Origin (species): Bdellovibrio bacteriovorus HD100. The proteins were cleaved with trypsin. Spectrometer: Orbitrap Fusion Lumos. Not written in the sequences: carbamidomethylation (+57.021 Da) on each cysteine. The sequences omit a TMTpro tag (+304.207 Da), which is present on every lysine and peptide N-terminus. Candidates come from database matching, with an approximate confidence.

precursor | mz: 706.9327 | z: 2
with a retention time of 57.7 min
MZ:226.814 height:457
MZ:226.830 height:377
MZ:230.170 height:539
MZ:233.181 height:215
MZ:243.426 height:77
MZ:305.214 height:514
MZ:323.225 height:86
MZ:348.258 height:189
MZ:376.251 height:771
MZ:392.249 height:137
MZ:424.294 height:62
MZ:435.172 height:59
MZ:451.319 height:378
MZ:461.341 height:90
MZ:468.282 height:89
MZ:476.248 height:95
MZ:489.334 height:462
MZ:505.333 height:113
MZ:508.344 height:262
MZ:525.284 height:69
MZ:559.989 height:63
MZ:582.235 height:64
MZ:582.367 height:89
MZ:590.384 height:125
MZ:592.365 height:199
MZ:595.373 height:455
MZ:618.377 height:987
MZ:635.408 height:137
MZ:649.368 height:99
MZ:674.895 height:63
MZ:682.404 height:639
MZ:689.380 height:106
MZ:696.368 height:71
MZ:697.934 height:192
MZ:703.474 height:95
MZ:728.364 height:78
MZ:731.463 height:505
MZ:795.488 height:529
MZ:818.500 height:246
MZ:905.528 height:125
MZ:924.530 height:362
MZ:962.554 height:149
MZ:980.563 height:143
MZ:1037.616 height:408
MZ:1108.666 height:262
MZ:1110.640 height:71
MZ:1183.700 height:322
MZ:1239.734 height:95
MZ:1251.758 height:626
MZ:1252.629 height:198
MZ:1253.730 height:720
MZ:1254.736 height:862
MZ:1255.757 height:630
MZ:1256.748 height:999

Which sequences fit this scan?
ALELSSGK (very high)

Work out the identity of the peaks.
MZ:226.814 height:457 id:?
MZ:226.830 height:377 id:?
MZ:230.170 height:539 id:?
MZ:233.181 height:215 id:?
MZ:243.426 height:77 id:?
MZ:305.214 height:514 id:intact tag
MZ:323.225 height:86 id:?
MZ:348.258 height:189 id:a1
MZ:376.251 height:771 id:b1
MZ:392.249 height:137 id:?
MZ:424.294 height:62 id:?
MZ:435.172 height:59 id:?
MZ:451.319 height:378 id:y1
MZ:461.341 height:90 id:a2
MZ:468.282 height:89 id:?
MZ:476.248 height:95 id:?
MZ:489.334 height:462 id:b2
MZ:505.333 height:113 id:?
MZ:508.344 height:262 id:y2
MZ:525.284 height:69 id:?
MZ:559.989 height:63 id:?
MZ:582.235 height:64 id:?
MZ:582.367 height:89 id:?
MZ:590.384 height:125 id:a3
MZ:592.365 height:199 id:?
MZ:595.373 height:455 id:y3
MZ:618.377 height:987 id:b3
MZ:635.408 height:137 id:?
MZ:649.368 height:99 id:?
MZ:674.895 height:63 id:?
MZ:682.404 height:639 id:y4
MZ:689.380 height:106 id:?
MZ:696.368 height:71 id:?
MZ:697.934 height:192 id:precursor-H2O^2+
MZ:703.474 height:95 id:?
MZ:728.364 height:78 id:?
MZ:731.463 height:505 id:b4
MZ:795.488 height:529 id:y5
MZ:818.500 height:246 id:b5
MZ:905.528 height:125 id:b6
MZ:924.530 height:362 id:y6
MZ:962.554 height:149 id:b7
MZ:980.563 height:143 id:?
MZ:1037.616 height:408 id:y7
MZ:1108.666 height:262 id:?
MZ:1110.640 height:71 id:?
MZ:1183.700 height:322 id:?
MZ:1239.734 height:95 id:?
MZ:1251.758 height:626 id:?
MZ:1252.629 height:198 id:?
MZ:1253.730 height:720 id:?
MZ:1254.736 height:862 id:?
MZ:1255.757 height:630 id:?
MZ:1256.748 height:999 id:?

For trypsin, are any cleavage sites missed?
No missed cleavages.

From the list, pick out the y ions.
y1, y2, y3, y4, y5, y6 and y7.

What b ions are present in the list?
b1, b2, b3, b4, b5, b6 and b7.

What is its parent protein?
Glutamate racemase (murI, Q6MM65), residues 104 to 111.